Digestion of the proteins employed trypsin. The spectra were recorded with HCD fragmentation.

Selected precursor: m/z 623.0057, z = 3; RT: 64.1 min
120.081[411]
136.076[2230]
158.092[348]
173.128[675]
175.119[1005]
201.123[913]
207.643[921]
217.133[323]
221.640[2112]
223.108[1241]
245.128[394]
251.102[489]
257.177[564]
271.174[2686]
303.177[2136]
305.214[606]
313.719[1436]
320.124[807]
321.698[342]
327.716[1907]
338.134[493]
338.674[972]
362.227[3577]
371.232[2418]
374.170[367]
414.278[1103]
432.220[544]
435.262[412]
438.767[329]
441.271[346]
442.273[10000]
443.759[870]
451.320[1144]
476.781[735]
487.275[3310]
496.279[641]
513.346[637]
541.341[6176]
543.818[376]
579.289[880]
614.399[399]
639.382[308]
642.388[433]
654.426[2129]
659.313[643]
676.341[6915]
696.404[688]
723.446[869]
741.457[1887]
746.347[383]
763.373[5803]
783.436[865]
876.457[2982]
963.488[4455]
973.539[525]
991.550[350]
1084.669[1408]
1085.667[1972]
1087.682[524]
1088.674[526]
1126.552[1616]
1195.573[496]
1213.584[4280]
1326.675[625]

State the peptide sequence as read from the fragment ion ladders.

Neutral precursor mass: 1865.995 Da, from m/z 623.0057 at charge 3+.

y series, C-terminal end first, starting from the mass of water plus a proton (19.018):
y1 175.119: +156.101 = R
y2 303.177: +128.058 = Q
y3 432.220: +129.043 = E
y4 579.289: +147.069 = F
y5 676.341: +97.052 = P
y6 763.373: +87.032 = S
y7 876.457: +113.084 = L/I
y8 963.488: +87.031 = S
y9 1126.552: +163.064 = Y
y10 1213.584: +87.032 = S
y11 1326.675: +113.091 = L/I
The gap from the last y ion to the whole peptide (MH+) is 540.33, which corresponds to a gap that may be H + V, after taking off the terminal +304.21 (this step gives no order)

For the b series, read from the N-terminus and start from a proton (1.007):
b1 442.273: +441.266 = H with the terminal +304.21
b2 541.341: +99.068 = V
b3 654.426: +113.085 = L/I
b4 741.457: +87.031 = S
b6 991.550: +250.093 = a gap that may be S + Y (this step gives no order)

The matching sequence is [+304.2071]-HVISYSLSPFEQR, which has a calculated mass of 1865.996 Da. The masses do not tell L from I, so that choice is not read from the ladders.

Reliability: very strong
Annotation: 442.27 (b1) | 676.34 (y5) | 541.34 (b2) | 763.37 (y6) | 963.49 (y8) | 1213.58 (y10) | 362.23 (b4-H2O 2+) | 487.28 (b6-H2O 2+) | 876.46 (y7) | 271.17 (b2 2+) | 371.23 (b4 2+) | 136.08 (immonium Y) | 303.18 (y2) | 654.43 (b3) | 221.64 (b1 2+) | 327.72 (b3 2+) | 741.46 (b4) | 1126.55 (y9) | 223.11 (int SY-CO) | 414.28 (a1) | 175.12 (y1) | 338.67 (y5 2+) | 201.12 (int IS) | 579.29 (y4) | 443.76 (b5-H2O 2+) | 723.45 (b4-H2O) | 320.12 (int SYS-H2O) | 173.13 (int IS-CO) | 659.31 (y5-NH3) | 496.28 (b6 2+) | 513.35 (a2) | 1326.68 (y11) | 305.21 (tag ion) | 432.22 (y3) | 973.54 (b6-H2O) | 1195.57 (y10-H2O) | 338.13 (int SYS) | 251.10 (int SY) | 120.08 (immonium F) | 245.13 (int PF) | 746.35 (y6-NH3) | 543.82 (b7-H2O 2+) | 374.17 (int PFE) | 991.55 (b6) | 158.09 (y1-NH3) | 217.13 (int PF-CO)